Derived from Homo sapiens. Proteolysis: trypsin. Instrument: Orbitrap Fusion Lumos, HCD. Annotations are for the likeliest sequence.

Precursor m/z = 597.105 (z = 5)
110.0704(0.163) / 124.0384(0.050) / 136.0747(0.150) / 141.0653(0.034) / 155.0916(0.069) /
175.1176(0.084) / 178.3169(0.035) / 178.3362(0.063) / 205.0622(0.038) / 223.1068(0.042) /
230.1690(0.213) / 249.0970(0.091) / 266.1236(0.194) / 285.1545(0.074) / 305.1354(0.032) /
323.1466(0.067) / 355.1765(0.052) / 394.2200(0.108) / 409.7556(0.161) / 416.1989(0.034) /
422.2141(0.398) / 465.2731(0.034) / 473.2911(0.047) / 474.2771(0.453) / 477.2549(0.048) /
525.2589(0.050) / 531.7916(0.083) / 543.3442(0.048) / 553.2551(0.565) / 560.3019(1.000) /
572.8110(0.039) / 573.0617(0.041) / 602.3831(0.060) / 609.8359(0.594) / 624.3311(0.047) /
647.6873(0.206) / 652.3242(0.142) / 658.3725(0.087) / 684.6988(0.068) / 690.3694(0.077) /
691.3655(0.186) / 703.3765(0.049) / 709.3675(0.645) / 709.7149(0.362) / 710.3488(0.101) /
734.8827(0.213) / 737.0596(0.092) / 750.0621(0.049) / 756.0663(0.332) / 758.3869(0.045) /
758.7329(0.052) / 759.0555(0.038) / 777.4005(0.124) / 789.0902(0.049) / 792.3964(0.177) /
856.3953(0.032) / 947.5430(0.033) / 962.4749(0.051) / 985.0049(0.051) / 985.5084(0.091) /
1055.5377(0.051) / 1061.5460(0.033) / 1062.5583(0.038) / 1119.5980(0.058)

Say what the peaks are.
immonium H = 110.0704, immonium Y = 136.0747, y1 = 175.1176, internal GM[Oxidation] = 205.0622, intact tag = 230.1690, b2-17 = 249.0970, b2 = 266.1236, internal QGV = 285.1545, b3-18 = 305.1354, b3 = 323.1466, b7(2+) = 355.1765, a4 = 394.2200, y5(2+) = 409.7556, internal QGVM = 416.1989, b4 = 422.2141, y6-18(2+) = 465.2731, internal K[TMT6plex]D = 473.2911, y6(2+) = 474.2771, a5 = 525.2589, y7(2+) = 531.7916, internal GQK[TMT6plex] = 543.3442, b5 = 553.2551, y8(2+) = 560.3019, y3-17 = 602.3831, y9(2+) = 609.8359, a6 = 624.3311, y13(3+) = 647.6873, b6 = 652.3242, internal GQK[TMT6plex]D = 658.3725, y14(3+) = 690.3694, y10(2+) = 691.3655, y11(2+) = 734.8827, y16(3+) = 758.3869, y17(3+) = 777.4005, y12(2+) = 792.3964, y6 = 947.5430, y8 = 1119.5980

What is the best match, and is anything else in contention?
* HQGVMVGM[Oxidation]GQK[TMT6plex]DSYVGDEAQSK[TMT6plex]R: very strong

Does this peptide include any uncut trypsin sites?
Uncut after K11 and K22; total 2.

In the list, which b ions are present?
b2, b3, b4, b5, b6 and b7.

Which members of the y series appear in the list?
y1, y5, y6, y7, y8, y9, y10, y11, y12, y13, y14, y16 and y17.